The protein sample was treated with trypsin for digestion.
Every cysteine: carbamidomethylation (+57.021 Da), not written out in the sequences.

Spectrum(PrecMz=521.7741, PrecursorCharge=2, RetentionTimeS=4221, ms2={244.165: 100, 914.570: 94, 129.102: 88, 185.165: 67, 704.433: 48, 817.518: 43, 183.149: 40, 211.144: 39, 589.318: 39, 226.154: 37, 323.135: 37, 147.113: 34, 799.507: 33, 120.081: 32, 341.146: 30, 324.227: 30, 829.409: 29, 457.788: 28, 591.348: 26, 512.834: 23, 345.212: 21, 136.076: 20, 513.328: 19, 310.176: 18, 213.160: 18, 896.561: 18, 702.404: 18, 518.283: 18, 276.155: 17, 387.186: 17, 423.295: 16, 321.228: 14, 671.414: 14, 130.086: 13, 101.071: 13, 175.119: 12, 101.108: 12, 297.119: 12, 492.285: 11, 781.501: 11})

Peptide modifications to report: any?
Yes. On the peptide: cyclisation to pyroglutamate on the N-terminus.

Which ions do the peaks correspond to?
m/z 147.11: y1 +K
m/z 276.16: y2 +E
m/z 518.28: y4 +LE
m/z 589.32: y5 +A
m/z 702.40: y6 +L
m/z 341.15: b3 +(pyro)-QTQ
m/z 129.10: y1-18
m/z 130.09: y1-17
m/z 387.19: y3-18
m/z 323.14: b3-18
m/z 101.07: imm. Q
m/z 101.11: imm. K

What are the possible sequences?
(pyro)-QTQLALEEK (confidence 99%)
Likely also present: KPLIVFTPK (2+), giving b2 226.15, y2 244.17, y3 345.21, y4 492.29, y5 591.35, y6 704.43, b7 799.51, y7 817.52, b8 896.56, y8 914.57